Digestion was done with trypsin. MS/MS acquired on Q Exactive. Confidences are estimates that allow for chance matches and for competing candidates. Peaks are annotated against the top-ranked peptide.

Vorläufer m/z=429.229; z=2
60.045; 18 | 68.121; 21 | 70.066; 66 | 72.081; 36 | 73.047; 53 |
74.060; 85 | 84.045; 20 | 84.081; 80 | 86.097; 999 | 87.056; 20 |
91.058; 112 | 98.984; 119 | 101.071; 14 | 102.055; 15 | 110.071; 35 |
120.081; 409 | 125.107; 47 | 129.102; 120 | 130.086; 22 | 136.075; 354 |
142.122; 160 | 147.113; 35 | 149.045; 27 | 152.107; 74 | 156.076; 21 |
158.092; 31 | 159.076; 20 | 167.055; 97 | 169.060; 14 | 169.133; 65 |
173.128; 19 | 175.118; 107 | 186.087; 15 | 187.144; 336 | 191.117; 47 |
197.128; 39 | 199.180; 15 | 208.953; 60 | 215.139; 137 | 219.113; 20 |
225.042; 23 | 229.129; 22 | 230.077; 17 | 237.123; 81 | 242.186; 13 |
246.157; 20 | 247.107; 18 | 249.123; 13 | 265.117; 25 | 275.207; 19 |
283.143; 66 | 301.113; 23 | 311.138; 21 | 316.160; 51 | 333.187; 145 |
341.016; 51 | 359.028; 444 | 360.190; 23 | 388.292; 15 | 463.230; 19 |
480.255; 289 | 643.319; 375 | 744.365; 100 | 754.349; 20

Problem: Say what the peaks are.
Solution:
175.118 → y1 +R
246.157 → y2 +A
333.187 → y3 +S
480.255 → y4 +F
643.319 → y5 +Y
744.365 → y6 +T
215.139 → b2 +LT
158.092 → y1-17
229.129 → y2-17
316.160 → y3-17
463.230 → y4-17
197.128 → b2-18
360.190 → b3-18
187.144 → a2
159.076 → internal SA
237.123 → internal TY-28
247.107 → internal TY-18
265.117 → internal TY
283.143 → internal YF-28
311.138 → internal YF
60.045 → immonium S
74.060 → immonium T
86.097 → immonium L/I
120.081 → immonium F
136.075 → immonium Y

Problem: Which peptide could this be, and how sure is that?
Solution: LTYFSAR (confidence 99%)

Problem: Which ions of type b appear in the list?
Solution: b2.